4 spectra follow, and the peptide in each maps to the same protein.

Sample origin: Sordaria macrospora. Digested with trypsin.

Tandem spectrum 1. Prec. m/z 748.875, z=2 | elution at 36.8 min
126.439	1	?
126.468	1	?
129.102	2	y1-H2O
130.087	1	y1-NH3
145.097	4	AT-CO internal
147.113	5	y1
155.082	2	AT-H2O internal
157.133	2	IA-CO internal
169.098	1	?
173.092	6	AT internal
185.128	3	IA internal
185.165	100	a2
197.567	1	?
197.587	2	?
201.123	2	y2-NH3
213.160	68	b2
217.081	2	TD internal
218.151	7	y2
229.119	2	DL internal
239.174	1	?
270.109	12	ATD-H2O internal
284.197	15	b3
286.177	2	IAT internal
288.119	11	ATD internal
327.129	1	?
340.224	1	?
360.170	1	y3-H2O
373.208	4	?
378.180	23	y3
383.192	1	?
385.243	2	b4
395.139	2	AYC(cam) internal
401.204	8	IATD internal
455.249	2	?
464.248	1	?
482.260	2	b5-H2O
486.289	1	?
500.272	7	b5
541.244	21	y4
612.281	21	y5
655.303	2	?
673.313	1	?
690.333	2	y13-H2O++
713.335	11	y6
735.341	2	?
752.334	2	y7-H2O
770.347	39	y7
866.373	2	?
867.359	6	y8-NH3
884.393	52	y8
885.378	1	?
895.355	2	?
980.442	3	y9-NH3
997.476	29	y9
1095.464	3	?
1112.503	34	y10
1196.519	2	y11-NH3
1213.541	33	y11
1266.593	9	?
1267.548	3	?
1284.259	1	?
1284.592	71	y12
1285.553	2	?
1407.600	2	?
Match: VIATDLNGTAYC(cam)AK
Confidence: secure, 99%
Also possible: n/a

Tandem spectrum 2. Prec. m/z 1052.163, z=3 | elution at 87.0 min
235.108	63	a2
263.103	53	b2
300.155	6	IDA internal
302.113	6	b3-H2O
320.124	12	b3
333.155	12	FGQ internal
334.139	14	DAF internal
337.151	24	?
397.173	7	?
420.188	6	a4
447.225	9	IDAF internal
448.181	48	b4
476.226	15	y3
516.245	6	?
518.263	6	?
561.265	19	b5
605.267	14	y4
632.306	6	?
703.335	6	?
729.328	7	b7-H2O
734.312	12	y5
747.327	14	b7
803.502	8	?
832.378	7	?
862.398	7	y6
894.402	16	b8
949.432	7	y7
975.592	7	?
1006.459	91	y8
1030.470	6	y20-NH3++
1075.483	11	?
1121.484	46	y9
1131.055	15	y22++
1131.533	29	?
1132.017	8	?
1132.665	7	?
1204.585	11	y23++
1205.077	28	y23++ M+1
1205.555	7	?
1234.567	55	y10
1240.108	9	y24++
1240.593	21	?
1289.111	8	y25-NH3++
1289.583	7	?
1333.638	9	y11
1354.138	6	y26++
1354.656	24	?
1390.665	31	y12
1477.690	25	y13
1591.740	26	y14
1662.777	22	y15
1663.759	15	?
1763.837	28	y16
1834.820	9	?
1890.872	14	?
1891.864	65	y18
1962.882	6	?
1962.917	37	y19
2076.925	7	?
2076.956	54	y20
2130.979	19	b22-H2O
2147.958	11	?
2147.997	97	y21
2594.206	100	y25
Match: DFGQIDAFIANAGATANSGVIDGSKEEWDR
Confidence: secure, 99%
Also possible: n/a

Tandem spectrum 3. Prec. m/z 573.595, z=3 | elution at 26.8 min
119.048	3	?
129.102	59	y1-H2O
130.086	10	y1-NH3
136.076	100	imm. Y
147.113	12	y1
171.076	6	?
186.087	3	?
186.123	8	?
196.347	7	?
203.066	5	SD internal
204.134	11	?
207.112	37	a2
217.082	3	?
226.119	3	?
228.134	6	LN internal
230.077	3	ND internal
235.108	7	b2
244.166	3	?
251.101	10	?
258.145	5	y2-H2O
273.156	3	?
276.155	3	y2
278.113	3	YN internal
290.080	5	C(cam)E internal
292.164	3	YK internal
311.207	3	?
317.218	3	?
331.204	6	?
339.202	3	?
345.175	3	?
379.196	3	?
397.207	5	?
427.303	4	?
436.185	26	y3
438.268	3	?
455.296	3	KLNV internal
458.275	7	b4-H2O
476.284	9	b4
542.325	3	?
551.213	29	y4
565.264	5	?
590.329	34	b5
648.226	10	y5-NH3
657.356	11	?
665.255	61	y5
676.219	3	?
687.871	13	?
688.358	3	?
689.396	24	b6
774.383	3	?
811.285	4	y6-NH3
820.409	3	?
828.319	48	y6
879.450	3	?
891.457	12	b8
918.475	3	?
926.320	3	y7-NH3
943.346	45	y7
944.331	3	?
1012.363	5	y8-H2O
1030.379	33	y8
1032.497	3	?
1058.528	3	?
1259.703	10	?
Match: AYKLNVSDYNDC(cam)EK
Confidence: secure, 99%
Also possible: n/a

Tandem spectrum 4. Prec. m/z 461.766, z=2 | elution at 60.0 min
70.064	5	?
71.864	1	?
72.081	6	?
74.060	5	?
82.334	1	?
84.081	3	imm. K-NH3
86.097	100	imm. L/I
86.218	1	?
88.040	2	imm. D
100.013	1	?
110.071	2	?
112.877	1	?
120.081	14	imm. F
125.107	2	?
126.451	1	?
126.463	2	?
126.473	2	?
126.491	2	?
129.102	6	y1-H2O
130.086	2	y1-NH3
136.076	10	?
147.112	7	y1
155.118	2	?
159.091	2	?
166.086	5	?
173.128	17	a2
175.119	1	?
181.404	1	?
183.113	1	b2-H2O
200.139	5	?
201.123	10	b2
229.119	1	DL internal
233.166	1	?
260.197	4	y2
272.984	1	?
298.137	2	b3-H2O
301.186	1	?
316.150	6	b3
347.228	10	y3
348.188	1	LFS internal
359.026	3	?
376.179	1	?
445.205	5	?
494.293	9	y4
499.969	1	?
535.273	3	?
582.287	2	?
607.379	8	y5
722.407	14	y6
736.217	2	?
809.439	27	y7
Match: LSDLFSLK
Confidence: secure, 99%
Also possible: n/a

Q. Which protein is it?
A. L-xylulose reductase (SMACR_05842, A0A8S8ZL83).

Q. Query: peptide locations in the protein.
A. LSDLFSLK (15-22), AYKLNVSDYNDCEK (80-93), DFGQIDAFIANAGATANSGVIDGSKEEWDR (101-130), VIATDLNGTAYCAK (131-144).

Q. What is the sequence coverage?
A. Residue count: 66 covered of 270 total (24%).